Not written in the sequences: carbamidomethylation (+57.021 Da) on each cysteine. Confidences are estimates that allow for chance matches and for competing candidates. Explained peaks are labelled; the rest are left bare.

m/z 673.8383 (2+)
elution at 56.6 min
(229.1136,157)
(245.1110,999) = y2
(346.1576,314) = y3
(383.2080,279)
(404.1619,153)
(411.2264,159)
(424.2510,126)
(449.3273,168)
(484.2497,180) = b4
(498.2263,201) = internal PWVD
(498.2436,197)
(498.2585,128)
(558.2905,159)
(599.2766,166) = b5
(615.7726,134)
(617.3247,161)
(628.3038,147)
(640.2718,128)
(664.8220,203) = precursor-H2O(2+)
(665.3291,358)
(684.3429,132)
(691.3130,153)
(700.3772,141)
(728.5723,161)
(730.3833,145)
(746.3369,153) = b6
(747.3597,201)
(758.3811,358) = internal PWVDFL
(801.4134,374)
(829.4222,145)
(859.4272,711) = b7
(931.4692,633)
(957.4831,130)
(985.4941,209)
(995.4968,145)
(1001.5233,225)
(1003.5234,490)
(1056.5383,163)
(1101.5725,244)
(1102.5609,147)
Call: TPWVDFLAATPE
Assignment confidence: very strong
Modifications: none
Elemental formula: C64H91N13O19
Precursor mass error: +4.9 ppm
Backbone bonds with an ion: 6 of 11
Organism: Caulobacter vibrioides
Precursor neutral mass: 1345.662 Da

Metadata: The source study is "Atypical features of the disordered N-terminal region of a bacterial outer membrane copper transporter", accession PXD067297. Sample: Caulobacter vibrioides NA1000. Recorded for this sample: strain: NA1000; medium: PYE. The digestion used trypsin. Instrument = timsTOF Pro.